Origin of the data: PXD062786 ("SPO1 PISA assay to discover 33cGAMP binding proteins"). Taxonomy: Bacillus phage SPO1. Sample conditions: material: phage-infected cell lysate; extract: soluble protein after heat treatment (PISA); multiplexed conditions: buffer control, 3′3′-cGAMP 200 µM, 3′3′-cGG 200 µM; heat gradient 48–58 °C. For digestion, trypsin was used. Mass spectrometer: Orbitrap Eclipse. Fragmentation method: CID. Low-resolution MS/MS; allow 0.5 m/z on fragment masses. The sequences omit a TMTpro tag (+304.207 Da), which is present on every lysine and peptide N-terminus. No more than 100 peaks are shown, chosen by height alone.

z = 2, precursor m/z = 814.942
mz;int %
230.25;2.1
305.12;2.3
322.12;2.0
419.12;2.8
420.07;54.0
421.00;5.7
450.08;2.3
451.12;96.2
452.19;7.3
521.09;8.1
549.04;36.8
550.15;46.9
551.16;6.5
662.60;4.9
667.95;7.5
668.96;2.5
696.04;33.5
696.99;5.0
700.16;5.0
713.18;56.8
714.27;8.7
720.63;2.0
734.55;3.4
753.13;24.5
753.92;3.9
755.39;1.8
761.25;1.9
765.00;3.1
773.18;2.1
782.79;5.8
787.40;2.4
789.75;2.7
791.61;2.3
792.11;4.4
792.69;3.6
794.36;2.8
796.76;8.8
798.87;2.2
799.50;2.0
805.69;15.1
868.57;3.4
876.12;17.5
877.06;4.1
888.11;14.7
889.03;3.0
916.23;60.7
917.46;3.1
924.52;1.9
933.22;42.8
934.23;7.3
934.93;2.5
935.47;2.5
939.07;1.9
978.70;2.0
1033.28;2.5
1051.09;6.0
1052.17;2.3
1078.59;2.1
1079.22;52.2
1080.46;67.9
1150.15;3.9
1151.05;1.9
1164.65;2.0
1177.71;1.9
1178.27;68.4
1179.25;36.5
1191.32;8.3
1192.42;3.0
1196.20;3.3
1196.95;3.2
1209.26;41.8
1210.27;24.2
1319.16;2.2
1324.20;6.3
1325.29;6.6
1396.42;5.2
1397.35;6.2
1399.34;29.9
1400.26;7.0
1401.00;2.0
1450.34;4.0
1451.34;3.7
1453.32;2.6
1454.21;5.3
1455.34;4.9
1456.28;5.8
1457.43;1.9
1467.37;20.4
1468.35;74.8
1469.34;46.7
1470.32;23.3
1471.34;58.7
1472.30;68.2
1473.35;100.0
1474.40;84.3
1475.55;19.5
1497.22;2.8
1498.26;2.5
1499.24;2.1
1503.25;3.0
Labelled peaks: 420.07 b1 | 421.00 b1 isotope | 451.12 y1 | 452.19 y1 isotope | 521.09 a2 | 549.04 b2 | 550.15 y2 | 551.16 y2 isotope | 696.04 b3 | 696.99 b3 isotope | 713.18 y3 | 714.27 y3 isotope | 753.13 b4 | 805.69 prec-H2O(2+) | 876.12 y4 | 877.06 y4 isotope | 888.11 a5 | 916.23 b5 | 933.22 y5 | 934.23 y5 isotope | 1079.22 b6 | 1080.46 y6 | 1178.27 b7 | 1179.25 b7 isotope | 1191.32 y7-H2O | 1209.26 y7 | 1210.27 y7 isotope
Possible sequences:
#1 DEFGYYVK (99%)
Modified residues: only the fixed ones | Cleavages seen: 7 of 7 | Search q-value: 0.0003 | Source protein: Gp34.34 (34.34, B6V2U9)